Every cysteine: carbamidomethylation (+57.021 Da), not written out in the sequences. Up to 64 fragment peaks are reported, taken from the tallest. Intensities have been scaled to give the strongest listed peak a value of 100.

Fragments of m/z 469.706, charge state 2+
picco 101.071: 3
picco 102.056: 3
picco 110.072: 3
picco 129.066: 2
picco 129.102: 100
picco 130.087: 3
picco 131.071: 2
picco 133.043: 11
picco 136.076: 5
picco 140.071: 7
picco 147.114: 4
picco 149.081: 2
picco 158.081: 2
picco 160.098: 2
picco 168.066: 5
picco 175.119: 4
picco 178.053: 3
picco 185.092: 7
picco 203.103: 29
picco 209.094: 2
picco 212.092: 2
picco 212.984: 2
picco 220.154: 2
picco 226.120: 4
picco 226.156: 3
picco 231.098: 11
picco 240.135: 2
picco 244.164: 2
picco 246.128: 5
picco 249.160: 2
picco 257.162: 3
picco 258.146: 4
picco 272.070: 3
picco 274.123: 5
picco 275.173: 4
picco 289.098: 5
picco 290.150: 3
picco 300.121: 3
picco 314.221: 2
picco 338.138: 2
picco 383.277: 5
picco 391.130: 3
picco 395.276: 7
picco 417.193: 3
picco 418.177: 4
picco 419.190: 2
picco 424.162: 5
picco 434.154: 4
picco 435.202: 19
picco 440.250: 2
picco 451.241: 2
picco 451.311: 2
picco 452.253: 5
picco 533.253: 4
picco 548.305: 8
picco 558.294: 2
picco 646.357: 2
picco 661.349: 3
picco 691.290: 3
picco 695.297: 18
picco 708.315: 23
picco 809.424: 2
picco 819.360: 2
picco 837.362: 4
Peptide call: TECICQK
Est. probability: 0.99
Competing matches: n/a
Mods: only the fixed ones
Elemental formula: C36H63N11O14S2
Share of listed intensity explained: 60%
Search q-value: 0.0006
From protein: Stabilin-2 (STAB2, Q8WWQ8)
Location: 346-352
Taxon: Homo sapiens
Fragment annotation: 147.114 y1, 275.173 y2, 435.202 y3, 708.315 y5, 837.362 y6, 419.190 y6^2+, 231.098 b2, 391.130 b3, 129.102 y1-H2O, 130.087 y1-NH3, 257.162 y2-H2O, 258.146 y2-NH3, 417.193 y3-H2O, 418.177 y3-NH3, 691.290 y5-NH3, 819.360 y6-H2O, 203.103 a2, 434.154 internal-CIC, 101.071 imm. Q, 102.056 imm. E, 133.043 imm. C(cam)

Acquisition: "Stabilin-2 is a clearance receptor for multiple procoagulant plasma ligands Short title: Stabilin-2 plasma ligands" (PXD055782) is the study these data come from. The sample is from Homo sapiens. Conditions of this sample: material: cultured cells incubated with human plasma; treatment: human plasma and biotin (TurboID proximity labeling); extract: streptavidin pull-down of biotinylated proteins. Digestion protease: trypsin. Instrument and fragmentation method: Q Exactive, HCD.